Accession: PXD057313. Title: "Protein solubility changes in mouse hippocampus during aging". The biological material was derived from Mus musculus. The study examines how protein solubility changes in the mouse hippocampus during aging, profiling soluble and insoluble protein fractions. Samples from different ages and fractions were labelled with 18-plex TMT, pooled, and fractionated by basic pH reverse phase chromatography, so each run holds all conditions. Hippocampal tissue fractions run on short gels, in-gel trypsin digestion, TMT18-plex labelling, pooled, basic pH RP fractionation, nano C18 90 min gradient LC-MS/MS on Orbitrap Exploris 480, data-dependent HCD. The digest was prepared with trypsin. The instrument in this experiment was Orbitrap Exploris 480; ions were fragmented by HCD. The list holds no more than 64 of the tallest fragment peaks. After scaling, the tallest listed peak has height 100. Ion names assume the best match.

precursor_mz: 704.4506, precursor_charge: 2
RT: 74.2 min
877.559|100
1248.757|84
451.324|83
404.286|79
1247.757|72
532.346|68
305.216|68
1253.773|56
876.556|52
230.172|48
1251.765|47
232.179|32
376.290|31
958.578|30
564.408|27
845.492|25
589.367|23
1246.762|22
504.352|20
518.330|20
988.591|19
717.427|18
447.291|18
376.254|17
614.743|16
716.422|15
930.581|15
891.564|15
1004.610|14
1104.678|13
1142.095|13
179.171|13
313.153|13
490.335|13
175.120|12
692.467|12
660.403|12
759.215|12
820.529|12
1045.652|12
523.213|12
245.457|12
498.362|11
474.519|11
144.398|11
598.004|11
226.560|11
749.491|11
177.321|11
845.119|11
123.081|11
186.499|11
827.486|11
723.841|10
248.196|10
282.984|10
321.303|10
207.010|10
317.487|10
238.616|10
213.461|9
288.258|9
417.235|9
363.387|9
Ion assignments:
| m/z | ion |
|---|---|
| 451.324 | y1 +K(tmtpro) |
| 564.408 | y2 +I |
| 692.467 | y3 +Q |
| 876.556 | y5 +PS |
| 1004.610 | y6 +Q |
| 404.286 | b1 +(tmtpro)-V |
| 532.346 | b2 +Q |
| 376.290 | a1 |
| 504.352 | a2 |
| 313.153 | internal QPS |
| 305.216 | whole tag |
What it could be:
* (tmtpro)-VQPSQIK(tmtpro) [good, 95%]
PTMs: a TMTpro tag on the N-terminus and a TMTpro tag on K7
Chemical formula: C51[13C]14H112N12[15N]4O17
Mass error: +8.8 ppm
Share of listed intensity explained: 31%
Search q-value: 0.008
Protein: Bridge-like lipid transfer protein family member 1 (Bltp1, A2AAE1)
Residues: 4049-4055
Taxon: Mus musculus
Precursor neutral mass: 1406.887 Da
Order not fixed by the main ion series: P3-S4
Probably mixed in: (tmtpro)-AAAAAGAGLK(tmtpro) (2+, m/z 704.95): b2 447.291, b3 518.330, b4 589.367, b5 660.403, b6 717.427, y5 749.491, y6 820.529, y7 891.564, b9 958.578